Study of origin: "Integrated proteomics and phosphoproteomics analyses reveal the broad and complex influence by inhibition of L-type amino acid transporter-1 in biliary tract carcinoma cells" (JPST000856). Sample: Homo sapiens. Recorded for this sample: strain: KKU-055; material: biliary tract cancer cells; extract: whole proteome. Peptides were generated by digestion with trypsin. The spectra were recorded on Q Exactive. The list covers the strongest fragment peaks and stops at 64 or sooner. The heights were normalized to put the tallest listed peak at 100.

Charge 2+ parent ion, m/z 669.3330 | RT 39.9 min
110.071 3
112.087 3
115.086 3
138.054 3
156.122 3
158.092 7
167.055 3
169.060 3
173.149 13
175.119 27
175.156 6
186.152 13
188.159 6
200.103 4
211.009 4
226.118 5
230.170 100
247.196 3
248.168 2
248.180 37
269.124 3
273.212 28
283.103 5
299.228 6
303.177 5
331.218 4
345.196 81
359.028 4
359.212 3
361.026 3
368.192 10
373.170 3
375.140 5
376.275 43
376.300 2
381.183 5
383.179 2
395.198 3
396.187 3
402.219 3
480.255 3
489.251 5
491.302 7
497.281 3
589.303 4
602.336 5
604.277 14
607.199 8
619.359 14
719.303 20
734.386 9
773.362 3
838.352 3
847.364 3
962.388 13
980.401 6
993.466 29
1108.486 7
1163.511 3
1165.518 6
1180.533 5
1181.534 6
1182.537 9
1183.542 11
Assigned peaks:
230.170: tag ion
345.196: b1
376.275: y1
402.219: b2
489.251: b3
491.302: y2
602.336: y3-NH3
604.277: b4
619.359: y3
719.303: b5
734.386: y4
847.364: b6
962.388: b7
993.466: y7
Candidate: (tmt)-N(deam)GSDDQDK(tmt)
How sure: 0.99
Modifications: a TMT 6/10/11-plex tag on the N-terminus, deamidation on N1 and a TMT 6/10/11-plex tag on K8
Formula: C48[13C]8H90N12[15N]2O23
Precursor error: +0.2 ppm
Explained intensity: 52%
Bond coverage: 7 of 7
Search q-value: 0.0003
Protein match: Kinectin (KTN1, Q86UP2)
Residues: 172-179
Stretches of unproven order: none